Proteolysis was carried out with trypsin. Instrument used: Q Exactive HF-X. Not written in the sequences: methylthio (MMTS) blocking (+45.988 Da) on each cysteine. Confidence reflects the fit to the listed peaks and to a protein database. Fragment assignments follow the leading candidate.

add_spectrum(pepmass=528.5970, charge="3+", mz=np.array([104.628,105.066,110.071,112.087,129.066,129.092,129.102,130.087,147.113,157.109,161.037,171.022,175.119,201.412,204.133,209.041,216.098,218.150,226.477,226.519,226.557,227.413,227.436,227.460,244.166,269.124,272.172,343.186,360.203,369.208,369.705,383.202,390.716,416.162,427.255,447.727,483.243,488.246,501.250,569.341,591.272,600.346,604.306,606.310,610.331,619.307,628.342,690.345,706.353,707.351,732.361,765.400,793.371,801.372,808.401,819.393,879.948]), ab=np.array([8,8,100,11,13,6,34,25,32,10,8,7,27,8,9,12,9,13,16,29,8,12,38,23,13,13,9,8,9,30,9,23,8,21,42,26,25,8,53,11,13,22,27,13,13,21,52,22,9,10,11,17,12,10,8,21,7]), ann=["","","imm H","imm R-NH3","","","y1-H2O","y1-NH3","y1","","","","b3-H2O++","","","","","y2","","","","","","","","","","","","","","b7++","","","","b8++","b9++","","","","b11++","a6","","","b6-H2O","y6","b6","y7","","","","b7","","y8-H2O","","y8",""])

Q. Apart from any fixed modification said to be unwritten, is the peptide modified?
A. None.

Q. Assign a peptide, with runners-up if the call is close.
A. RPLSSSHEASEGQAK
Confidence in the match: 0.99
Other contenders: nothing close

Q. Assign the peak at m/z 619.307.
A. The peak at m/z 619.307 comes from y6, that is, the last 6 residues (SEGQAK), charge 1+.

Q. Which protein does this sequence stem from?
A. Phosphatase and actin regulator 4 (PHACTR4, Q8IZ21), residues 173 to 187.